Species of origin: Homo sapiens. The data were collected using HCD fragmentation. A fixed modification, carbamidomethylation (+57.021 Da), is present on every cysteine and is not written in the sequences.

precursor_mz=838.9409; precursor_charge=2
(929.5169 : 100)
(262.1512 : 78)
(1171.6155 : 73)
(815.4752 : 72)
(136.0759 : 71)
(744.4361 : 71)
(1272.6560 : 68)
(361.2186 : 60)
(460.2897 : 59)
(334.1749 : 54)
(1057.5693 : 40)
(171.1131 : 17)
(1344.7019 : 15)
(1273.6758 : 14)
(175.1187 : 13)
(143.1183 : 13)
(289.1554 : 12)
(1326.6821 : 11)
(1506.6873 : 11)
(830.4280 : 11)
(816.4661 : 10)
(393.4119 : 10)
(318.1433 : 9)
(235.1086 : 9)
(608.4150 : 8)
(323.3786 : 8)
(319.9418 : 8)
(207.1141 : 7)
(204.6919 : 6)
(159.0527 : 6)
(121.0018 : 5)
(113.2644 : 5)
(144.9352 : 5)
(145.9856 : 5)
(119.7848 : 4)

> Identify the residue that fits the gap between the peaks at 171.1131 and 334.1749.
Observed difference: 163.0618. Matching residue: tyrosine (Y). Residue mass: 163.0633.

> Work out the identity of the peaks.
* 136.0759 = imm(Y)
* 143.1183 = a2
* 171.1131 = b2
* 175.1187 = y1
* 207.1141 = int YA-CO
* 235.1086 = int YA
* 262.1512 = y2
* 334.1749 = b3
* 361.2186 = y3
* 460.2897 = y4
* 744.4361 = y7
* 815.4752 = y8
* 830.4280 = parent-NH3^2+
* 929.5169 = y9
* 1057.5693 = y10
* 1171.6155 = y11
* 1272.6560 = y12
* 1326.6821 = y13-NH3

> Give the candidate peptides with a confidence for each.
AVYATNQNAGNIVVSR (prob. 99%)

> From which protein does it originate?
Noelin (OLFM1, Q99784), residues 366 to 381.

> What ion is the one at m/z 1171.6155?
The ion observed at m/z 1171.6155 is y11. It represents the last 11 residues (NQNAGNIVVSR), charge 1+.